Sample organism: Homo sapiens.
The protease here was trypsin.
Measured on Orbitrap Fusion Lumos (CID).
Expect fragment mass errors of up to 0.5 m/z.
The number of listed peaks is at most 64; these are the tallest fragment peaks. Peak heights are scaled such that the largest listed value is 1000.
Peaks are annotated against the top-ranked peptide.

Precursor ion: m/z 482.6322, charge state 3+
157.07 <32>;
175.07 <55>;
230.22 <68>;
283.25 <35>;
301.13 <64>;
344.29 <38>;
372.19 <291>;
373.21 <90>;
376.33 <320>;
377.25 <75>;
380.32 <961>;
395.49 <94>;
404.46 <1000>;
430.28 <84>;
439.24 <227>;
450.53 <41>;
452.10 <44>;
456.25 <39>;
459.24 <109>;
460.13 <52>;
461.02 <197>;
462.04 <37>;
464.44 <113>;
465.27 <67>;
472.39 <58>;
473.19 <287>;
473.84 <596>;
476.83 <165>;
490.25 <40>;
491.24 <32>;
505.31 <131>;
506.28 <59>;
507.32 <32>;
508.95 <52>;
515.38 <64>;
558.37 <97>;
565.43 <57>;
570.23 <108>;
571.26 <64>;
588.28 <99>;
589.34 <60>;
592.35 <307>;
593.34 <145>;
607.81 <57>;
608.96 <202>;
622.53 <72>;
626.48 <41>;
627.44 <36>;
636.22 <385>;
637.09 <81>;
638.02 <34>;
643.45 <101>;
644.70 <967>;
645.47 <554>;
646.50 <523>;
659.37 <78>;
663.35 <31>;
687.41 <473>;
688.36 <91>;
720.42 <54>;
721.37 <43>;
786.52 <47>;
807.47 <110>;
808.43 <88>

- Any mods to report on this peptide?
  Yes, as follows: a TMT 6/10/11-plex tag on the N-terminus and a TMT 6/10/11-plex tag on K7.

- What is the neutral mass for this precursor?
  It is 1444.875 Da, since (m/z − 1.00728) × 3 gives that value.

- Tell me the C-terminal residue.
  R, that is, arginine.

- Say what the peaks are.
  175.07 is y1+ +R; 380.32 is y4++ +VQK(+229.16); 508.95 is y6++ +QE; 565.43 is y7++ +I; 430.28 is b2+ +(+229.16)-SI; 558.37 is b3+ +Q; 687.41 is b4+ +E; 344.29 is b4++; 786.52 is b5+ +V; 636.22 is b7++ +QK(+229.16); 157.07 is y1-H2O+; 515.38 is y2-NH3+; 643.45 is y3-NH3+; 476.83 is precursor-H2O+++; 688.36 is b4+ isotope

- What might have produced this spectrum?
  - (+229.16)-SIQEVQK(+229.16)R	0.98

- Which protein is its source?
  Exosome RNA helicase MTR4 (MTREX, P42285), residues 762 to 769.

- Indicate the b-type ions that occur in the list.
  b2, b3, b4, b5 and b7.

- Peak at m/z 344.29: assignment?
  mz=344.29; ion=b4++; description=the first 4 residues (SIQE), charge 2+